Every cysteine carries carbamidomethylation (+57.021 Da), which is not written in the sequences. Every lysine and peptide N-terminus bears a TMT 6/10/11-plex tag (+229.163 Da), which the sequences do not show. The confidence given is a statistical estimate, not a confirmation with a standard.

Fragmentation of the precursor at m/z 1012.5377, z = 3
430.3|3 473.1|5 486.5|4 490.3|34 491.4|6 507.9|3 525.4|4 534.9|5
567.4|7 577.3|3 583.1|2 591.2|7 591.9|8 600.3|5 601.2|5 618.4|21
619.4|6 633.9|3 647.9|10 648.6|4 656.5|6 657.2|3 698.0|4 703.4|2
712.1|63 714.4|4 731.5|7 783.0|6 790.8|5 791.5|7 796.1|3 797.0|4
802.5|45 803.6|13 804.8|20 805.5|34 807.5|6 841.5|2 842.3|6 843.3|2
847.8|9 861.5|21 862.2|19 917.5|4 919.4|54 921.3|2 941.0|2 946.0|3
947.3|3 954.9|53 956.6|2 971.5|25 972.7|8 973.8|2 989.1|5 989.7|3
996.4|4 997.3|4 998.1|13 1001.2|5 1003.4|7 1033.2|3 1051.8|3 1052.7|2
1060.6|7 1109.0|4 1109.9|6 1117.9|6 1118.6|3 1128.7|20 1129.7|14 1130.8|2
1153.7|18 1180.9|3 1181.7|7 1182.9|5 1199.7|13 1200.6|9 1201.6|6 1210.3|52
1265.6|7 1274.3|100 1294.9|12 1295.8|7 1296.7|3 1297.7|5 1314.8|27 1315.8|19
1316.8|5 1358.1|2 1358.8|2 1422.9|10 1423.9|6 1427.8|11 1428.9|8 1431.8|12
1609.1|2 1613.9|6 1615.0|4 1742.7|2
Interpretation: LSHFQEPLLQWIDANPDAIQPAFR
Reliability: 0.99
Alternatives: none close
Mods: only the fixed ones
Monoisotopic mass: 3034.5868 Da
Source protein: methionine--tRNA ligase (PAPYR_783, A0ABQ8UUG6)
Location: 1190-1213
Species: Paratrimastix pyriformis
Stretches of unproven order: L1-S2, F4-E6, P21-R24
Matched peaks: 430.3 = b2, 490.3 = y4, 491.4 = y4 13C, 507.9 = y9++, 534.9 = b7++, 567.4 = b3, 618.4 = y5, 619.4 = y5 13C, 647.9 = b9++, 712.1 = b10++, 731.5 = y6, 802.5 = y7, 803.6 = y7 13C, 807.5 = y14++, 861.5 = b12++, 917.5 = y8, 919.4 = b13++, 954.9 = b14++, 971.5 = b6, 972.7 = b6 13C, 1033.2 = y18++, 1128.7 = y10, 1129.7 = y10 13C, 1181.7 = b8, 1182.9 = b8 13C, 1199.7 = y11, 1200.6 = y11 13C, 1294.9 = b9 or y22-H2O++, 1297.7 = y12-NH3, 1314.8 = y12, 1315.8 = y12 13C, 1422.9 = b10, 1423.9 = b10 13C, 1427.8 = y13, 1428.9 = y13 13C, 1613.9 = y14, 1615.0 = y14 13C

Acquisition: The sample derives from Paratrimastix pyriformis. The digest was prepared with trypsin. Note that the data were acquired on Orbitrap Fusion with CID fragmentation. Expect fragment mass errors of up to 0.5 m/z.